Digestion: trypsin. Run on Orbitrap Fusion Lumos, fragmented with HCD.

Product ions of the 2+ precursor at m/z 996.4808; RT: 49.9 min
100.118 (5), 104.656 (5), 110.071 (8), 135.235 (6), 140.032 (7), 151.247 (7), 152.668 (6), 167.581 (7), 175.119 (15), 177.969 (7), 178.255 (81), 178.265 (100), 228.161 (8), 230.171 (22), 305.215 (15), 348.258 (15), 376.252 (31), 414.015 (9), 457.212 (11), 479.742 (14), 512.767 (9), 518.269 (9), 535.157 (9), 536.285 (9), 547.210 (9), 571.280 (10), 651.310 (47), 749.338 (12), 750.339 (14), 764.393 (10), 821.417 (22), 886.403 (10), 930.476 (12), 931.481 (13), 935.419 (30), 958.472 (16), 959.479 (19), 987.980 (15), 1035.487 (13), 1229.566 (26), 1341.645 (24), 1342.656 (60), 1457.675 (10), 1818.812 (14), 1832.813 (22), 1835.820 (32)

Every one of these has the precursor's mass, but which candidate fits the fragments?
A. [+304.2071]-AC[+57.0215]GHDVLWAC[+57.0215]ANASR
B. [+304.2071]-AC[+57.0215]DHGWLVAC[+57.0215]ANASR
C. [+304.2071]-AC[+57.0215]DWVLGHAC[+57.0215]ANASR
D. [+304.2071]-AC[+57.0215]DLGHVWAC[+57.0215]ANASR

D: [+304.2071]-AC[+57.0215]DLGHVWAC[+57.0215]ANASR. Matched b and y fragment ions: 6 for A, 7 for B, 8 for C and 11 for D.

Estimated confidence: 99%
Interpreted peaks: b3 = 651.310 | b1 = 376.252 | y8 = 935.419 | y12 = 1341.645 | b5 = 821.417 | b6 isotope = 959.479 | b6 = 958.472 | a1 = 348.258 | whole tag = 305.215 | y1 = 175.119 | a6 isotope = 931.481 | y7 = 749.338 | a6 = 930.476 | b4 = 764.393 | y5 = 518.269 | b2 = 536.285 | immonium H = 110.071